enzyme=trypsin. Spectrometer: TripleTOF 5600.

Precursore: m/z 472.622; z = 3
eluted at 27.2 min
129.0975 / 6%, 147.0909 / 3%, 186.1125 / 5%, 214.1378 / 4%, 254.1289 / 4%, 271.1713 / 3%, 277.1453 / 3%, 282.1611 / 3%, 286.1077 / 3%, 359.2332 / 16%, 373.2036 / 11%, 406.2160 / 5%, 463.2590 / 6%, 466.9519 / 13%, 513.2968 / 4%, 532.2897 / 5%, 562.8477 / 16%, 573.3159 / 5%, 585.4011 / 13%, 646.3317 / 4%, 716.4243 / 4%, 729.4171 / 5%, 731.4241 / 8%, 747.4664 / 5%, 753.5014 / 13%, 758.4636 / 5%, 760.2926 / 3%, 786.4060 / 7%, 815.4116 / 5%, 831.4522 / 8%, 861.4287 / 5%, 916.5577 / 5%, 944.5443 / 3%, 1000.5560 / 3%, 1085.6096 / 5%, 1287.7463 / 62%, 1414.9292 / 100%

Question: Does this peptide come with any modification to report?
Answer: No modification to report.

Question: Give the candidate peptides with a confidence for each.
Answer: KYNRTPALIALR
Confidence: 0.99

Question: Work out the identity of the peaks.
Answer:
271.17,y2-NH3+
359.23,y3+
406.22,b3+
466.95,prec-NH3+++
562.85,y10++
585.40,y5+
646.33,b5-NH3+
753.50,y7+
831.45,b7+
944.54,b8+
1287.75,y11+

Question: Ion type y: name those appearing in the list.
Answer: y3, y5, y7, y10 and y11.